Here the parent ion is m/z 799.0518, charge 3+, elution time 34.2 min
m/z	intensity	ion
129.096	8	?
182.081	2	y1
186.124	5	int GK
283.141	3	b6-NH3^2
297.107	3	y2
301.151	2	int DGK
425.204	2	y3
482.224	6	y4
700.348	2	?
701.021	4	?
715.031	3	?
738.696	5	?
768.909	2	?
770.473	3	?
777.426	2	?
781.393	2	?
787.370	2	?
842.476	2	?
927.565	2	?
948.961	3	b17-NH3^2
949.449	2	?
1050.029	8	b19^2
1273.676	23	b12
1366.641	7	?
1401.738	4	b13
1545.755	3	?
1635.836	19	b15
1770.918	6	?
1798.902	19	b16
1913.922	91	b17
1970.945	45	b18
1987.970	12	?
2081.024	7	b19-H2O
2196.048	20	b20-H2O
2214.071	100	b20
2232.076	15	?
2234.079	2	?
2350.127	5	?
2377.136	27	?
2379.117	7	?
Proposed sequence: VGPDGRLLRGHDQYAYDGKDY - 90%
Modifications: none; Chemical formula: C105H155N31O34; Monoisotopic mass: 2394.1353 Da; Mass error: -0.7 ppm; Bond coverage: 8 of 20; Protein match: HLA class I histocompatibility antigen, B alpha chain (HLA-B, P01889); Protein's organism: Homo sapiens; Observed mass: 2394.134 Da

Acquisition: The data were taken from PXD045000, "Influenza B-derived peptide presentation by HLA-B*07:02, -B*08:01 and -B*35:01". The sample comes from Homo sapiens. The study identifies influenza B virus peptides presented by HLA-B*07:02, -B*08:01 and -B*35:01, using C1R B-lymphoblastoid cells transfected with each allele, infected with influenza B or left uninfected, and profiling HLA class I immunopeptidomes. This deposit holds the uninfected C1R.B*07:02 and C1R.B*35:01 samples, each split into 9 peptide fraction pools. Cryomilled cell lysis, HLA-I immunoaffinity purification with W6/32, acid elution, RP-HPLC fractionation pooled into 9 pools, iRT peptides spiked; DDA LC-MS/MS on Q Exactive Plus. Sample details: strain: C1R.B*07:02; material: B-lymphoblastoid cells; genotype: transfected with HLA-B*07:02; treatment: uninfected; extract: HLA class I peptides immunopurified with W6/32 antibody; fraction: pool 5. Protease treatment was omitted before the peptides were measured.